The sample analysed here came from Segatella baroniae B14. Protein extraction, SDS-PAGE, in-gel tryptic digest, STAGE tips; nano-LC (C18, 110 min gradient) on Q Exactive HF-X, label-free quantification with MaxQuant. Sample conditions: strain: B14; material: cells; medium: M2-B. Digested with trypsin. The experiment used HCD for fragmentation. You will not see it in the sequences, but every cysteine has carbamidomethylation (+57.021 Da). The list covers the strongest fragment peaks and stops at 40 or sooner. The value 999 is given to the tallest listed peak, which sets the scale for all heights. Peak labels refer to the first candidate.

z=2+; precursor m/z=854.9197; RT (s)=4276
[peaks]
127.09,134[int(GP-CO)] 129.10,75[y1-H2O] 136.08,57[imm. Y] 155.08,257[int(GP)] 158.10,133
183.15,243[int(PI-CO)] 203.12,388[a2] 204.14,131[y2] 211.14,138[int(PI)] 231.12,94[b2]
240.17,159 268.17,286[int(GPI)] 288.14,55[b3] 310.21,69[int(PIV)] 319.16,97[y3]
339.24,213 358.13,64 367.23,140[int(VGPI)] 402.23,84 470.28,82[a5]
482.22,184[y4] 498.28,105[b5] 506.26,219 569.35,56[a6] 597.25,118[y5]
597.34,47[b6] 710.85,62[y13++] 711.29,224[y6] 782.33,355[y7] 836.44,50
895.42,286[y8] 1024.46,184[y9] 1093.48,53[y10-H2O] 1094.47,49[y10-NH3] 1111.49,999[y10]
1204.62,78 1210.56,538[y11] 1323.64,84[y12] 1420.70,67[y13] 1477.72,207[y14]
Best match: MVGPIVSELANDYDGK with an M+1 precursor 0.90
Intensity explained: 85%; Bonds covered: 13 of 15; Order not fixed by the main ion series: M1-V2, G15-K16